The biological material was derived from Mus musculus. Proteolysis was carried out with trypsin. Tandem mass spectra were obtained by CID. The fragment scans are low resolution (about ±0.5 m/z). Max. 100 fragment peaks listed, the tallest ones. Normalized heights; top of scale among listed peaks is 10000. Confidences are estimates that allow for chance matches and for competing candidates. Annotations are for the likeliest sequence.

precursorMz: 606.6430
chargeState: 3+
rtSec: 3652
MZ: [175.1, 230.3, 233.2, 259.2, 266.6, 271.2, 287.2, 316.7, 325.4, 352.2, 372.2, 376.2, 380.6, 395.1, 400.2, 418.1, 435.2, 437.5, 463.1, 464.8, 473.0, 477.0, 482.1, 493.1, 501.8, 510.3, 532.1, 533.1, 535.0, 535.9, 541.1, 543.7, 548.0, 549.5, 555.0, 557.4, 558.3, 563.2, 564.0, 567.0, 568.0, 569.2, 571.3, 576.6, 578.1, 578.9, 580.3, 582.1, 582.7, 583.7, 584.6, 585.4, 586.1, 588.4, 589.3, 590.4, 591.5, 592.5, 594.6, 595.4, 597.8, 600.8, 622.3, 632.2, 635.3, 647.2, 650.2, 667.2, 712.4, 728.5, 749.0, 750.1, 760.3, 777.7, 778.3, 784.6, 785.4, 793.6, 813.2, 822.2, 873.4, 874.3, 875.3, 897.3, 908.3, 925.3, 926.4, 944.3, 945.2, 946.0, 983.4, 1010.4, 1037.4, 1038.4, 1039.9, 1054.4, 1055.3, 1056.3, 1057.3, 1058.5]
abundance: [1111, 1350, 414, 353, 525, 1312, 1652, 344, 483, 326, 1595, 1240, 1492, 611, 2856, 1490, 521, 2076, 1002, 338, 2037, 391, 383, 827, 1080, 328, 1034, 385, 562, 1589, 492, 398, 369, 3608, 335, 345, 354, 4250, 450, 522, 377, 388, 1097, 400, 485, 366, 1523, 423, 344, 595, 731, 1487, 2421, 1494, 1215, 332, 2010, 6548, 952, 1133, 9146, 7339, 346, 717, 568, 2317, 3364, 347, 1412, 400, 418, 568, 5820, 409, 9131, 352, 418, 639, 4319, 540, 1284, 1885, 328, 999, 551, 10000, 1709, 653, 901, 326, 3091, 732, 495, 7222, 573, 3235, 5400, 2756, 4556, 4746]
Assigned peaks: y1 175.1, y6²⁺ or b6²⁺ 380.6, y3 395.1, b7²⁺ or y7²⁺ 437.5, y4 532.1, y4 M+1 533.1, y10²⁺ 558.3, prec-H2O³⁺ 600.8, y5 647.2, b12²⁺ 712.4, y6 or b6 760.3, b7 873.4, y7 874.3, y7 M+1 875.3, y9 or b9 1058.5
Possible peptides:
- (tmt)-DGFPGGLANLDHYGR (firm, 99%)
Modifications: a TMT 6/10/11-plex tag on the N-terminus
Theoretical neutral mass: 1816.9059 Da
Error: +0.7 ppm
Taxon: Mus musculus